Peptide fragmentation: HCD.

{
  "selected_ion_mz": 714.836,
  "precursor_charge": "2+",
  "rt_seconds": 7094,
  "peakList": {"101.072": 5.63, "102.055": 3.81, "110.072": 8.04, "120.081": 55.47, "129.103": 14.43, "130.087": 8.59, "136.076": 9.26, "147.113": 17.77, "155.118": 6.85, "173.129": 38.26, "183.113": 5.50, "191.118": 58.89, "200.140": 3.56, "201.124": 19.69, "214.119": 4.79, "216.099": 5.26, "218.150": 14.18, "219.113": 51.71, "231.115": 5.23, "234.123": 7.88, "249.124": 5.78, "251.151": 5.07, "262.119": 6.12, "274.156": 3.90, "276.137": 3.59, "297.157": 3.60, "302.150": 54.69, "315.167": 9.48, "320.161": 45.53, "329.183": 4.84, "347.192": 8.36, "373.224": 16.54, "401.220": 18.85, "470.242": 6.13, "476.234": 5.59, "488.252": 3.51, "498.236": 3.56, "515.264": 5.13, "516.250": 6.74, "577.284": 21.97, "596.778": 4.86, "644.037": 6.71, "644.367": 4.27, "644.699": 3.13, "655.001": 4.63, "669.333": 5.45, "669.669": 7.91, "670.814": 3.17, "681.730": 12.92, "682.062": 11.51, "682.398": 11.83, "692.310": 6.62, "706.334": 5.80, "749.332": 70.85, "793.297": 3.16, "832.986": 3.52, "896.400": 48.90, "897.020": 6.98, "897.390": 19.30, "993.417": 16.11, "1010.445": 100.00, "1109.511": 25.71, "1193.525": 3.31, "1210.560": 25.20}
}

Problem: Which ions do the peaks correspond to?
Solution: 147.11: y1, 218.15: y2, 347.19: y3, 476.23: y4, 577.28: y5, 692.31: y6, 749.33: y7, 896.40: y8, 1010.45: y9, 1109.51: y10, 1210.56: y11, 219.11: b2, 320.16: b3, 129.10: y1-H2O, 130.09: y1-NH3, 200.14: y2-H2O, 201.12: y2-NH3, 329.18: y3-H2O, 993.42: y9-NH3, 596.78: y11-H2O++, 302.15: b3-H2O, 401.22: b4-H2O, 515.26: b5-H2O, 516.25: b5-NH3, 191.12: a2, 214.12: internal VN, 231.12: internal FT-H2O, 234.12: internal NF-CO, 249.12: internal FT, 262.12: internal NF, 297.16: internal TVN-H2O, 315.17: internal TVN, 102.06: immonium E, 120.08: immonium F

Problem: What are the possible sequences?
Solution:
1. AFTVNFGDTEEAK: very high, 99%

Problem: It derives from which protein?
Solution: Alpha-1-antitrypsin (SERPINA1, P01009), residues 166 to 178.

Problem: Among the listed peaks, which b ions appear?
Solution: b2 and b3.